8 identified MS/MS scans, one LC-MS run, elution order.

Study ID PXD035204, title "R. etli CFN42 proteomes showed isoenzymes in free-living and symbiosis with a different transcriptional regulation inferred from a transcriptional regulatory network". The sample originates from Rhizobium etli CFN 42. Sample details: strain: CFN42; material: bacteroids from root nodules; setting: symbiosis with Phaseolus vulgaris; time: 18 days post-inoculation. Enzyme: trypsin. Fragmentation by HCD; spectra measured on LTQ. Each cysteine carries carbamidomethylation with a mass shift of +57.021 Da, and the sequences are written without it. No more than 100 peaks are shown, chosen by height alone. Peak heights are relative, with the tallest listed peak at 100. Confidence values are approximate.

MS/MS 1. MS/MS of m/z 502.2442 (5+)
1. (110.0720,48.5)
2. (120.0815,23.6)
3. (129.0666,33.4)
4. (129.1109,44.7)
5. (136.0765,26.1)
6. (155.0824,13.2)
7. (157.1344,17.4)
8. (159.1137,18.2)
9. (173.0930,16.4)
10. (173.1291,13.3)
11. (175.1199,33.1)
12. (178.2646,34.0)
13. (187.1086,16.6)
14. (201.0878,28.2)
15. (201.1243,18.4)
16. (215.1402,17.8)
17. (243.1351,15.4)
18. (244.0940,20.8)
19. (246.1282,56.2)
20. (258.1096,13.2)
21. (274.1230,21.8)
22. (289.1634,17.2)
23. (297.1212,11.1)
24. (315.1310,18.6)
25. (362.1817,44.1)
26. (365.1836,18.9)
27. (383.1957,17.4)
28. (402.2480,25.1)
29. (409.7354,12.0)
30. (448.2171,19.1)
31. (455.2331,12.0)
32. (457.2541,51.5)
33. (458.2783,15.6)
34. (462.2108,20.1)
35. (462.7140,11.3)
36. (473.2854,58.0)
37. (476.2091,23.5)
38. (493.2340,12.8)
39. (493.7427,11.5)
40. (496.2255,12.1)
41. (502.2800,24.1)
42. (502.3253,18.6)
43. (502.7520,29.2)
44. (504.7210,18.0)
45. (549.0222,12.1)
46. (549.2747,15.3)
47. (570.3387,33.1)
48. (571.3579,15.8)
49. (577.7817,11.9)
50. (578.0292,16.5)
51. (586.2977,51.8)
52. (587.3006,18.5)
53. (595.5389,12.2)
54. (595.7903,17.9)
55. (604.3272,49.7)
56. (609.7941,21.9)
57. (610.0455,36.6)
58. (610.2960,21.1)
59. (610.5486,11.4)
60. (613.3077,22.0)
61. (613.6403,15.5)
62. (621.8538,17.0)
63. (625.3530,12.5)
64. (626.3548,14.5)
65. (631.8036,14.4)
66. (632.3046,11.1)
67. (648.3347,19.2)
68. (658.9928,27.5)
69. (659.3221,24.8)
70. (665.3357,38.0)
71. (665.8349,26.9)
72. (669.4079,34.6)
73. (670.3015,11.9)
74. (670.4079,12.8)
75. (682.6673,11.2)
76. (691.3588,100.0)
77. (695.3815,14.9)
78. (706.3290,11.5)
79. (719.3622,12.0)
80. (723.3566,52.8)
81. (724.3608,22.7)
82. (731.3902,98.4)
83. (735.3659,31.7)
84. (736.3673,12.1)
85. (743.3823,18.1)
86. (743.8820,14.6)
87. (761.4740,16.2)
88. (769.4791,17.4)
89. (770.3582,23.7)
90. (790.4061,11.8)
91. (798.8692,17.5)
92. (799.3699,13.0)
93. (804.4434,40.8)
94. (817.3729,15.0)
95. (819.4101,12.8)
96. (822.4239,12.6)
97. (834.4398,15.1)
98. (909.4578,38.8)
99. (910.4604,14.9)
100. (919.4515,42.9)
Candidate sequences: {"AGADFAHGTGHGVGSYLSVHEGPQR": 0.99}
Share of listed intensity explained: 34% | Measured neutral mass: 2506.185 Da
Annotated peaks: 110.0720: Imm-H; 120.0815: Imm-F; 129.0666: b2; 136.0765: Imm-Y; 175.1199: y1; 244.0940: int(GAD); 297.1212: b4-18; 315.1310: b4; 362.1817: y6^2; 455.2331: y8^2; 457.2541: y4; 586.2977: y5; 587.3006: y5+i; 613.3077: y18^3; 613.6403: y18^3+i; 658.9928: y19^3; 659.3221: y19^3+i; 665.3357: y12^2; 665.8349: y12^2+i; 670.3015: b7; 682.6673: y20^3; 706.3290: y6-17; 723.3566: y6; 724.3608: y6+i; 743.3823: y14^2; 743.8820: y14^2+i; 822.4239: y7; 909.4578: y8; 910.4604: y8+i; 919.4515: y18^2

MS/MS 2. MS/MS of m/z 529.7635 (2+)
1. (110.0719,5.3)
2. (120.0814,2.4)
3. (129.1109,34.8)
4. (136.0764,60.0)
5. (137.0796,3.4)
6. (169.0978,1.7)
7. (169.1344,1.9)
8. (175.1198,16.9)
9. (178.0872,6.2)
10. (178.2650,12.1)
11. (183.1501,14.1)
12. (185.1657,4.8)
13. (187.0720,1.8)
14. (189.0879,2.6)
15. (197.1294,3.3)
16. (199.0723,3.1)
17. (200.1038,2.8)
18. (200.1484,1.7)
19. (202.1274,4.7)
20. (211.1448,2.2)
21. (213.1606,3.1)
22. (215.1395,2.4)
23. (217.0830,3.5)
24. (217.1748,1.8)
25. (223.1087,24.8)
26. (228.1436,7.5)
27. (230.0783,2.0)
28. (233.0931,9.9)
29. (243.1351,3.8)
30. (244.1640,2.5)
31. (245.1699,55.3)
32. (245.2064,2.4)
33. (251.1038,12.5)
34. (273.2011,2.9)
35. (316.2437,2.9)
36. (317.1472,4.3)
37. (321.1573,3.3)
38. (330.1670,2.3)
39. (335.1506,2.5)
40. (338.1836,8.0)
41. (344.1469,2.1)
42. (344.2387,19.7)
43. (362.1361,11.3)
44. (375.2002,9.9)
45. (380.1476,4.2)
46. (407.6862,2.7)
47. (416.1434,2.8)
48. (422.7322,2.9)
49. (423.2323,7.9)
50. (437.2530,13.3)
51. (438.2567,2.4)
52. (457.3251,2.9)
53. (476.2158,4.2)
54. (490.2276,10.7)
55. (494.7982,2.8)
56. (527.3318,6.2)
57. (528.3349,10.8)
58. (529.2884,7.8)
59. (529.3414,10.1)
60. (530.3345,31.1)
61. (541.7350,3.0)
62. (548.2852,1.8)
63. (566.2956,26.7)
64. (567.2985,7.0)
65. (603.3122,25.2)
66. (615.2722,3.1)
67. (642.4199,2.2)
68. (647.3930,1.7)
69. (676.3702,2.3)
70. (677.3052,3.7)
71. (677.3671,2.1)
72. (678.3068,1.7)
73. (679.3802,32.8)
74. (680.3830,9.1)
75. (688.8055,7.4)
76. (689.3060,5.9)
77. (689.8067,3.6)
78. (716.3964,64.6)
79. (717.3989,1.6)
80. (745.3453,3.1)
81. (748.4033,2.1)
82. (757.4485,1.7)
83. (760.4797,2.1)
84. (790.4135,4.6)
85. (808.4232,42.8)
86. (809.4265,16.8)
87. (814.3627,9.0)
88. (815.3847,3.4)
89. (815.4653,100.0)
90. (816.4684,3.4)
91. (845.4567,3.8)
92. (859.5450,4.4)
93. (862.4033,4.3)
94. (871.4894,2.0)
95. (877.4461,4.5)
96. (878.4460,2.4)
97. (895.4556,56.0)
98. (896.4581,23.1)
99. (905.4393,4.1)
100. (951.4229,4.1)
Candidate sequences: {"YSELEVYR": 0.99}
Share of listed intensity explained: 39% | Measured neutral mass: 1057.512 Da
Annotated peaks: 136.0764: Imm-Y; 137.0796: Imm-Y+i; 175.1198: y1; 223.1087: a2; 233.0931: b2-18; 251.1038: b2; 321.1573: y2-17; 330.1670: int(SEL); 338.1836: y2; 362.1361: b3-18; 380.1476: b3; 437.2530: y3; 438.2567: y3+i; 548.2852: y4-18; 566.2956: y4; 567.2985: y4+i; 679.3802: y5; 680.3830: y5+i; 790.4135: y6-18; 808.4232: y6; 809.4265: y6+i; 877.4461: y7-18; 878.4460: y7-18+i; 895.4556: y7; 896.4581: y7+i

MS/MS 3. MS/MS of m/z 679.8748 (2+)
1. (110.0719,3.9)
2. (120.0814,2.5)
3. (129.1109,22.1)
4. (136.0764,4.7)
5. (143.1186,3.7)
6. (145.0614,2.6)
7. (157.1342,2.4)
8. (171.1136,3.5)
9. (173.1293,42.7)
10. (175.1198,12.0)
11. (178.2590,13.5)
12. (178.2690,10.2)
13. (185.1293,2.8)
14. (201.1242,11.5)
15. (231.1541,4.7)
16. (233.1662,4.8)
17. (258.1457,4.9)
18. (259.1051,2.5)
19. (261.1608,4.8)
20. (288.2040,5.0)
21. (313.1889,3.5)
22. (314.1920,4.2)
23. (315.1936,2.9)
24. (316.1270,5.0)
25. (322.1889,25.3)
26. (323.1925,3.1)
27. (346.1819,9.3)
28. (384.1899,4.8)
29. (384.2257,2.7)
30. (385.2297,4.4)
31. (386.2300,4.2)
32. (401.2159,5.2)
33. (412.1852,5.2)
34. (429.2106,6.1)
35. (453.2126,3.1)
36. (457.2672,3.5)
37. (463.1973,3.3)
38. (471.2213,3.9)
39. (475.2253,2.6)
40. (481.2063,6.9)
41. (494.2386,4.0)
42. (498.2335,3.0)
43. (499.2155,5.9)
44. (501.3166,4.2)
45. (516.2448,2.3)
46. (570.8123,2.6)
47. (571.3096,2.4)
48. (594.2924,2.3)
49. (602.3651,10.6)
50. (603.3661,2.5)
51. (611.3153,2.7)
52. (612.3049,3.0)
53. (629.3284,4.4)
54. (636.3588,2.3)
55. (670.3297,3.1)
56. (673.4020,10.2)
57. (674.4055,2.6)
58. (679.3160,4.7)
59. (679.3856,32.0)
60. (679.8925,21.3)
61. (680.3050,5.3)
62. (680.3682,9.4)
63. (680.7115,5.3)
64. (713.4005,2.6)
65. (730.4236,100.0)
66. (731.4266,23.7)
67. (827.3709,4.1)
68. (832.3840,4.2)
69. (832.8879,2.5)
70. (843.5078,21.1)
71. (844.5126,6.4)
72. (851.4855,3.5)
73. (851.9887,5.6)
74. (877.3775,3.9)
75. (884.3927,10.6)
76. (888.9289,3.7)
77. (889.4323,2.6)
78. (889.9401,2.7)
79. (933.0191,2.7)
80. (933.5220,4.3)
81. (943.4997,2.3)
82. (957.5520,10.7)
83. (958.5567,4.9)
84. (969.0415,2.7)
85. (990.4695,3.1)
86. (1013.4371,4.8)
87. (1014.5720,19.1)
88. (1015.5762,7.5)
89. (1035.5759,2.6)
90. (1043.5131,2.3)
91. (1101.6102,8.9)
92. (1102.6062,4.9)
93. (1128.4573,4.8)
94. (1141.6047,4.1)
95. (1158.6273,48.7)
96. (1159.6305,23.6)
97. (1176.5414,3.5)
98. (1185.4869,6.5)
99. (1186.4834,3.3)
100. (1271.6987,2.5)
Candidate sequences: {"SIGSGNIGATNVLR": 0.99}
Share of listed intensity explained: 56% | Measured neutral mass: 1357.735 Da
Annotated peaks: 143.1186: int(IG-28); 145.0614: int(GS); 171.1136: int(IG); 173.1293: a2; 175.1198: y1; 201.1242: b2; 258.1457: b3; 259.1051: int(SGN); 288.2040: y2; 316.1270: int(GSGN); 384.1899: b5-18; 498.2335: b6-18; 499.2155: b6-17; 501.3166: y4; 516.2448: b6; 570.8123: y12-18^2; 571.3096: y12-18^2+i; 602.3651: y5; 603.3661: y5+i; 611.3153: b7-18; 612.3049: b7-17; 629.3284: b7; 636.3588: y13^2; 673.4020: y6; 674.4055: y6+i; 713.4005: y7-17; 730.4236: y7; 731.4266: y7+i; 843.5078: y8; 844.5126: y8+i; 957.5520: y9; 958.5567: y9+i; 1014.5720: y10; 1015.5762: y10+i; 1101.6102: y11; 1102.6062: y11+i; 1141.6047: y12-17; 1158.6273: y12; 1159.6305: y12+i

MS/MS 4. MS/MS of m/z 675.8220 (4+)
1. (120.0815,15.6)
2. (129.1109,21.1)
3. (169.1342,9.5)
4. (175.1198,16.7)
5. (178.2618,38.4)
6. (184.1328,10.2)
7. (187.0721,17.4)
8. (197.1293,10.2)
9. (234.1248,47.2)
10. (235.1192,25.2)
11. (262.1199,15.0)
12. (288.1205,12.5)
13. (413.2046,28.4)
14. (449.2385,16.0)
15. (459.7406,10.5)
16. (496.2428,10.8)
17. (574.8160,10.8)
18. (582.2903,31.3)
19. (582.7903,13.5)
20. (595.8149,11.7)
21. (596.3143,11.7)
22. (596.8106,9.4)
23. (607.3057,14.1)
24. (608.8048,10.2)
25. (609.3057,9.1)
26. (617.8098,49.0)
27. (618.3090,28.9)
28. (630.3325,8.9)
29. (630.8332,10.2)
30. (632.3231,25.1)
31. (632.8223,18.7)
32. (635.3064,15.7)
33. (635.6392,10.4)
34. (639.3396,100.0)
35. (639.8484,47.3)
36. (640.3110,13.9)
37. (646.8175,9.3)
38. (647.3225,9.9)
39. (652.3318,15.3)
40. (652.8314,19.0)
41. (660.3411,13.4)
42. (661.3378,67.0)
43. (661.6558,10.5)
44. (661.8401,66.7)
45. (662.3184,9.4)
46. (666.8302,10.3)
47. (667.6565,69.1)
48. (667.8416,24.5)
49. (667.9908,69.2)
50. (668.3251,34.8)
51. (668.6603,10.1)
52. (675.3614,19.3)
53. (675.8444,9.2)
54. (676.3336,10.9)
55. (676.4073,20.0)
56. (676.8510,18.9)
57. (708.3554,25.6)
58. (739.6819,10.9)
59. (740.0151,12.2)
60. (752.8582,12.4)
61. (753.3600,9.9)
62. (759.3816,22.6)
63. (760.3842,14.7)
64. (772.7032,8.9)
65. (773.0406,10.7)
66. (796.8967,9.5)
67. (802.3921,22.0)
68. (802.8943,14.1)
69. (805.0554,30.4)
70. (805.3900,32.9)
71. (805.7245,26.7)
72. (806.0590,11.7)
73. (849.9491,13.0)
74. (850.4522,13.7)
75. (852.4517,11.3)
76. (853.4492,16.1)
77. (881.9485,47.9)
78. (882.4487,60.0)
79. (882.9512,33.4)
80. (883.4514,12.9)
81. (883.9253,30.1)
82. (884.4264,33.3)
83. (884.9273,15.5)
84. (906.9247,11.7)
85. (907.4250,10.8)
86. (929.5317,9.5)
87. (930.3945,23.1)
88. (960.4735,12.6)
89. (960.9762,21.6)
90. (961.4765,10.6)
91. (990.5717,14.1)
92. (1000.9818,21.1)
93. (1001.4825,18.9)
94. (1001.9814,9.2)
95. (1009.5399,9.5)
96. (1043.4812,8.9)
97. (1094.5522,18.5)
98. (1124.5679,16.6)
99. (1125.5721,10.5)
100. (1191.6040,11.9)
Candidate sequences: {"ADTPVTDPHYVGSFAVLGHDGDHHR": 0.99}
Share of listed intensity explained: 33% | Measured neutral mass: 2699.259 Da
Annotated peaks: 120.0815: Imm-F; 175.1198: y1; 187.0721: b2; 288.1205: b3; 413.2046: int(DTPV); 449.2385: y3; 635.3064: y17^3; 635.6392: y17^3+i; 667.6565: y18^3; 667.9908: y18^3+i; 668.3251: y18^3+2i; 668.6603: y18^3+3i; 739.6819: y20^3; 740.0151: y20^3+i; 752.8582: y14^2; 753.3600: y14^2+i; 772.7032: y21^3; 773.0406: y21^3+i; 802.3921: y15^2; 802.8943: y15^2+i; 805.0554: y22^3; 805.3900: y22^3+i; 805.7245: y22^3+2i; 806.0590: y22^3+3i; 883.9253: y16^2; 884.4264: y16^2+i; 884.9273: y16^2+2i; 930.3945: y8; 1000.9818: y18^2; 1001.4825: y18^2+i; 1001.9814: y18^2+2i; 1043.4812: y9

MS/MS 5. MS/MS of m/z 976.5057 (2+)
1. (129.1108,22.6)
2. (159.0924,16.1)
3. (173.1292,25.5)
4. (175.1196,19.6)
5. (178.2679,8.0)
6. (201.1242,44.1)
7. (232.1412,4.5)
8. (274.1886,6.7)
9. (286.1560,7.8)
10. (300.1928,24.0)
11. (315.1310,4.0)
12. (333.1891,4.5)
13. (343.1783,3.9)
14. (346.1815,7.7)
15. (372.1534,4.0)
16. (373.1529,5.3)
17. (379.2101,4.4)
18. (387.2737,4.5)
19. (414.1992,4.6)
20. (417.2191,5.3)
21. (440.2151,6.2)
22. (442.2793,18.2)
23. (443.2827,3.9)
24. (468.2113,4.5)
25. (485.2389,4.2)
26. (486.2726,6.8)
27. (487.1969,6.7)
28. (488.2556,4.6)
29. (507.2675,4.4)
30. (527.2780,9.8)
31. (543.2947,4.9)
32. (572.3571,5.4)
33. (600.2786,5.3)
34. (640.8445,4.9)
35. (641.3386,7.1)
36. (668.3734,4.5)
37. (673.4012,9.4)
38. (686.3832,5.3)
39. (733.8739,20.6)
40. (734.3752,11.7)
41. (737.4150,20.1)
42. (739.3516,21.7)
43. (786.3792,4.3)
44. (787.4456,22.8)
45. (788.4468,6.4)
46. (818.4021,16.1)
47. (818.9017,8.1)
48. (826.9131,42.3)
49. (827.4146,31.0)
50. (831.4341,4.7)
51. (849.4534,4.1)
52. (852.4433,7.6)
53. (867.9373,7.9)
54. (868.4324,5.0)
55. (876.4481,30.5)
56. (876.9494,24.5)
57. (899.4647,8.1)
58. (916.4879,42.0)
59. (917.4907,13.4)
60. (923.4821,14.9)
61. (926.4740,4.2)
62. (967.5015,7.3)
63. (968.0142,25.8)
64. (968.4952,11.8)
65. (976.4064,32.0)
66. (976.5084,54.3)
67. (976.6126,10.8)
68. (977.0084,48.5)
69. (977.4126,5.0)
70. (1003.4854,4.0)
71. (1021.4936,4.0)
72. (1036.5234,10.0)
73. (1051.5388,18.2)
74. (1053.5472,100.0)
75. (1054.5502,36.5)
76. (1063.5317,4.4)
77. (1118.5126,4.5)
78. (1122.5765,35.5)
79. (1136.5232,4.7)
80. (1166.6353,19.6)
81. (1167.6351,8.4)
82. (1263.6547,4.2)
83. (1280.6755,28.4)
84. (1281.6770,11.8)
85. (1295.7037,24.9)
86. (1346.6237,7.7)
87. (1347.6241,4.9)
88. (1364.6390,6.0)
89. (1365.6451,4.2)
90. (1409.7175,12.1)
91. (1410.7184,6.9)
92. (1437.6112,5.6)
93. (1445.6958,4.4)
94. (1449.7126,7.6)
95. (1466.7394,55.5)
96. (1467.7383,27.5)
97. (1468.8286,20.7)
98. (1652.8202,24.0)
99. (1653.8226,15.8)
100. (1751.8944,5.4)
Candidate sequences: {"TVVWGENIHENTNAIVR": 0.99}
Share of listed intensity explained: 69% | Measured neutral mass: 1950.997 Da
Annotated peaks: 159.0924: Imm-W; 173.1292: a2; 175.1196: y1; 201.1242: b2; 274.1886: y2; 286.1560: int(VW); 300.1928: b3; 343.1783: int(VWG); 373.1529: int(WGE); 387.2737: y3; 414.1992: int(GENI); 486.2726: b4; 487.1969: int(WGEN); 527.2780: y9^2; 543.2947: b5; 572.3571: y5; 640.8445: y11^2; 673.4012: y6; 733.8739: y13^2; 734.3752: y13^2+i; 786.3792: b7; 787.4456: y7; 788.4468: y7+i; 818.4021: y14-17^2; 818.9017: y14-17^2+i; 826.9131: y14^2; 827.4146: y14^2+i; 867.9373: y15-17^2; 868.4324: y15-17^2+i; 876.4481: y15^2; 876.9494: y15^2+i; 899.4647: b8; 916.4879: y8; 917.4907: y8+i; 967.5015: prec-18^2; 976.5084: prec^2; 977.0084: prec^2+i; 1036.5234: b9; 1053.5472: y9; 1054.5502: y9+i; 1166.6353: y10; 1167.6351: y10+i; 1263.6547: y11-17; 1280.6755: y11; 1281.6770: y11+i; 1409.7175: y12; 1410.7184: y12+i; 1449.7126: y13-17; 1466.7394: y13; 1467.7383: y13+i; 1652.8202: y14; 1653.8226: y14+i; 1751.8944: y15

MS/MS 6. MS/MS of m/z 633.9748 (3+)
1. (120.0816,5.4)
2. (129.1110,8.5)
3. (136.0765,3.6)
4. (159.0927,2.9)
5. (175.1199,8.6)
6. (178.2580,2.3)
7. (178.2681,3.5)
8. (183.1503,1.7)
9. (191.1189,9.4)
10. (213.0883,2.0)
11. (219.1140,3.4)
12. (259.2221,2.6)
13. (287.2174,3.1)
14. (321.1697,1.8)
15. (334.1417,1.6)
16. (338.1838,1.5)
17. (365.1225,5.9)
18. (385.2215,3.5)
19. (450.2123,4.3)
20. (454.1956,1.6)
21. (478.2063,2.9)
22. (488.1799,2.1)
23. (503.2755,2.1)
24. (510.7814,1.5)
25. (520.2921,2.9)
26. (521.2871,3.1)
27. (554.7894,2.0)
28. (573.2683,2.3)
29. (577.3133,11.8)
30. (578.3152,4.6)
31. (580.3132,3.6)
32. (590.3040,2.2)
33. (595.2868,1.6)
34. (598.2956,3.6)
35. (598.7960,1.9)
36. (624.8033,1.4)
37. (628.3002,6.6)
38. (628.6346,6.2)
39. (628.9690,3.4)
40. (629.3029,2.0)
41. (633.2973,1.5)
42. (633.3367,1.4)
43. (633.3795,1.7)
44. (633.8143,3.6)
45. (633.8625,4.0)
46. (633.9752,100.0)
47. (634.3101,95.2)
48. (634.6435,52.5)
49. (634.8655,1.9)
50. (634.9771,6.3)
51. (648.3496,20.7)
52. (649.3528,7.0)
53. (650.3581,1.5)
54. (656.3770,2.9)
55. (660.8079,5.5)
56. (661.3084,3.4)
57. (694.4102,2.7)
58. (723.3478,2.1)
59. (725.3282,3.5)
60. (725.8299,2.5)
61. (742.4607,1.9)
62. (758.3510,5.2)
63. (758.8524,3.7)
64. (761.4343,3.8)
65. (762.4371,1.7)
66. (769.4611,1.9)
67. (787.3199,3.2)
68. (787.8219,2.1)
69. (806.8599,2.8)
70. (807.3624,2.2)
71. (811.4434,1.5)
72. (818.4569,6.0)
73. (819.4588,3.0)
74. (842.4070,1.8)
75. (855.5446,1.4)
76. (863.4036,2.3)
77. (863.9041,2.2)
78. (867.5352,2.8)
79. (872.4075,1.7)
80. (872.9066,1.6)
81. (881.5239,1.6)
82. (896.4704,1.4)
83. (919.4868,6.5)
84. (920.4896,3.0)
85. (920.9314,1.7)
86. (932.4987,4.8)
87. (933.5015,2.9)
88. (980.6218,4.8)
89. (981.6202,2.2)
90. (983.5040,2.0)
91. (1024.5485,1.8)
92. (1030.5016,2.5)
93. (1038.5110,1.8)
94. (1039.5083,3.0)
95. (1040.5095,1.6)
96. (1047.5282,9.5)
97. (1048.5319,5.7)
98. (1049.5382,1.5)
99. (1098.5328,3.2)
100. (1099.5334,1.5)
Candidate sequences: {"RLDQMREEFDEYLR": 0.99}
Share of listed intensity explained: 58% | Measured neutral mass: 1898.903 Da
Annotated peaks: 120.0816: Imm-F; 136.0765: Imm-Y; 175.1199: y1; 385.2215: b3; 580.3132: y4; 628.3002: prec-17^3; 628.6346: prec-17^3+i; 628.9690: prec-17^3+2i; 629.3029: prec-17^3+3i; 633.9752: prec^3; 634.3101: prec^3+i; 634.6435: prec^3+2i; 634.9771: prec^3+3i; 660.8079: b10^2; 661.3084: b10^2+i; 725.3282: b11^2; 725.8299: b11^2+i; 758.3510: y11^2; 758.8524: y11^2+i; 806.8599: b12^2; 807.3624: b12^2+i; 842.4070: y6; 863.4036: b13^2; 863.9041: b13^2+i; 872.4075: y13^2; 872.9066: y13^2+i
Probably co-isolated: AFDNGLAGPFTR, charge 2, m/z 633.32; its peaks: 219.1140: b2; 334.1417: b3; 520.2921: y4; 577.3133: y5; 648.3496: y6; 761.4343: y7; 818.4569: y8; 932.4987: y9; 1047.5282: y10

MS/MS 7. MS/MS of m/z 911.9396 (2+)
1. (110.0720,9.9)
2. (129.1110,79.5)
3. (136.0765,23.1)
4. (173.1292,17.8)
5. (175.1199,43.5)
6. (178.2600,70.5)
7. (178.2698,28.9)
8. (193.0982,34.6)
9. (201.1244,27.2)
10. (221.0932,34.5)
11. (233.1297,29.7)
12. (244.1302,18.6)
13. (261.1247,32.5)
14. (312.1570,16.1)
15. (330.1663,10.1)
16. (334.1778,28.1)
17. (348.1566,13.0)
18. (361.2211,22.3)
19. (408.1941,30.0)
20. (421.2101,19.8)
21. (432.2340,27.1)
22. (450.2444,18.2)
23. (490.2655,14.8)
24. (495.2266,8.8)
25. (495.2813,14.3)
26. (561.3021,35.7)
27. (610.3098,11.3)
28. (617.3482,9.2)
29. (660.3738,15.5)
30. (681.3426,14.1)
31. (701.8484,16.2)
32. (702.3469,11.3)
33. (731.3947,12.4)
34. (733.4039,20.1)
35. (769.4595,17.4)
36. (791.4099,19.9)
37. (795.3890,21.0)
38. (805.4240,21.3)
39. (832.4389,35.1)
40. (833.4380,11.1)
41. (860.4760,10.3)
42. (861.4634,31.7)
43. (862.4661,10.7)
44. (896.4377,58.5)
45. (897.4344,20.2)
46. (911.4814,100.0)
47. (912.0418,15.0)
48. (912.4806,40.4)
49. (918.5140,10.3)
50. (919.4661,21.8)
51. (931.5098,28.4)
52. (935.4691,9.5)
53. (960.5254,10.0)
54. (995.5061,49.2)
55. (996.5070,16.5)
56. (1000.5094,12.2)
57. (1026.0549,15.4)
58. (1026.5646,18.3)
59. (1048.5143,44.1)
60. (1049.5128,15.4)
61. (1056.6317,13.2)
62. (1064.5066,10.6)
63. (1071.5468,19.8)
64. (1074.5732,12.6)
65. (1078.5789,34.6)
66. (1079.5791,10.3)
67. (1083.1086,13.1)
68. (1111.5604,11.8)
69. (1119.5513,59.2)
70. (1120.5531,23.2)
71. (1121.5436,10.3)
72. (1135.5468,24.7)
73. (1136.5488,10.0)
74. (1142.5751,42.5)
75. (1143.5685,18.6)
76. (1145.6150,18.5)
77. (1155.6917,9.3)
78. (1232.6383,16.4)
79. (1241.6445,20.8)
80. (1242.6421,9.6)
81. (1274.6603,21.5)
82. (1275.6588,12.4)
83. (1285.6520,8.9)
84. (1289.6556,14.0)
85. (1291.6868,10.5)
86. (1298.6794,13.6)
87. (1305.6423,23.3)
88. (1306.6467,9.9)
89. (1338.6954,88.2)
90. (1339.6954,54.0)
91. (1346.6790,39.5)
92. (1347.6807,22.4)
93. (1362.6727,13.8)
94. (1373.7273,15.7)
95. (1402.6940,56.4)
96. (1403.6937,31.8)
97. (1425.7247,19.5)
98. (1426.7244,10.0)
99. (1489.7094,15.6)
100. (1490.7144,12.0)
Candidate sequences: {"ISEM[Oxidation]GGLAEQMVAESVR": 0.99}
Share of listed intensity explained: 20% | Measured neutral mass: 1821.865 Da
Annotated peaks: 173.1292: a2; 175.1199: y1; 201.1244: b2; 312.1570: b3-18; 330.1663: b3; 361.2211: y3; 490.2655: y4; 561.3021: y5; 660.3738: y6; 791.4099: y7; 919.4661: y8; 1048.5143: y9; 1049.5128: y9+i; 1119.5513: y10; 1120.5531: y10+i; 1232.6383: y11; 1289.6556: y12; 1346.6790: y13; 1347.6807: y13+i

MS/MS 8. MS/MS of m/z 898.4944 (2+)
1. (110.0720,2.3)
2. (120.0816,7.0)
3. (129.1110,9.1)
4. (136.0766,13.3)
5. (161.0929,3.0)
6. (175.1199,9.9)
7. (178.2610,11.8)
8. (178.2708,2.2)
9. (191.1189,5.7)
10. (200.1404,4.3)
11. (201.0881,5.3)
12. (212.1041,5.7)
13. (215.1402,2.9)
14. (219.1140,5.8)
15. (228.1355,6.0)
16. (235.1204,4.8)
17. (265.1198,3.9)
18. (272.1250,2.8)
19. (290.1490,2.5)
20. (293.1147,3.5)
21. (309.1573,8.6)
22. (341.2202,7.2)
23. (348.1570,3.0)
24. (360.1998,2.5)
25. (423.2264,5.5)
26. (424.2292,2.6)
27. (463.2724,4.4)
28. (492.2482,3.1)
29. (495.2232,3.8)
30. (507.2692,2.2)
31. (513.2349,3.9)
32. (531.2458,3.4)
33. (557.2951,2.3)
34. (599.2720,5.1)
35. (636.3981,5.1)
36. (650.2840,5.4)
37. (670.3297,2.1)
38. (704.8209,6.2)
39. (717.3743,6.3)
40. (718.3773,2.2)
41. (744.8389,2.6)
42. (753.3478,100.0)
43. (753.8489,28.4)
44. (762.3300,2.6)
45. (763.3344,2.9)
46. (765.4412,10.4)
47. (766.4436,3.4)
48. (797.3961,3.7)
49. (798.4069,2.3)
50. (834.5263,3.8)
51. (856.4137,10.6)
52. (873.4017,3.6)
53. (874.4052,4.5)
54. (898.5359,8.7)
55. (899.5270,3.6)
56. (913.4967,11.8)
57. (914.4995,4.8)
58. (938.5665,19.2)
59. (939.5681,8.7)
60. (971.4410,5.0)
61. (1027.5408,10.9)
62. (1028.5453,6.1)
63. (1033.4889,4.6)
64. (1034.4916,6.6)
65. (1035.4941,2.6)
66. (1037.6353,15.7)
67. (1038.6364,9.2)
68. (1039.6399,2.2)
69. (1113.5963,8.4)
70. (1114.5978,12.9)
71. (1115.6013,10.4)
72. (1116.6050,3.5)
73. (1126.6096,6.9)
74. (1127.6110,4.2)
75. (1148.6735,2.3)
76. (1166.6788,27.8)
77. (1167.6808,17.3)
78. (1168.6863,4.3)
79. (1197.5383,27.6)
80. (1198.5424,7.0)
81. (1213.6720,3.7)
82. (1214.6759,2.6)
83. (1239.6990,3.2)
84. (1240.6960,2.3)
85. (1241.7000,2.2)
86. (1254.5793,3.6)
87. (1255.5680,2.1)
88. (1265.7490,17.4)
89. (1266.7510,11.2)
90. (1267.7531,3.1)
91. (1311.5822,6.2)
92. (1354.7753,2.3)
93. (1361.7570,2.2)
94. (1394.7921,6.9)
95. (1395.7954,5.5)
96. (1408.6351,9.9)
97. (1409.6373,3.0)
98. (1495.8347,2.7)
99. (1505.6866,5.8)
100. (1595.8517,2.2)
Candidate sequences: {"TLVDGALVNPVPVSVCR": 0.90}
Share of listed intensity explained: 10% | Measured neutral mass: 1794.974 Da
Annotated peaks: 175.1199: y1; 215.1402: b2; 557.2951: b6; 717.3743: y6; 718.3773: y6+i; 913.4967: y8; 914.4995: y8+i; 1027.5408: y9; 1028.5453: y9+i; 1126.6096: y10; 1127.6110: y10+i; 1239.6990: y11; 1240.6960: y11+i; 1241.7000: y11+2i
Probably co-isolated: YEPPNPEDWYFGQR, charge 2, m/z 899.40; its peaks: 293.1147: b2; 360.1998: y3; 507.2692: y4; 670.3297: y5; 856.4137: y6; 971.4410: y7; 1197.5383: y9; 1311.5822: y10; 1408.6351: y11; 1505.6866: y12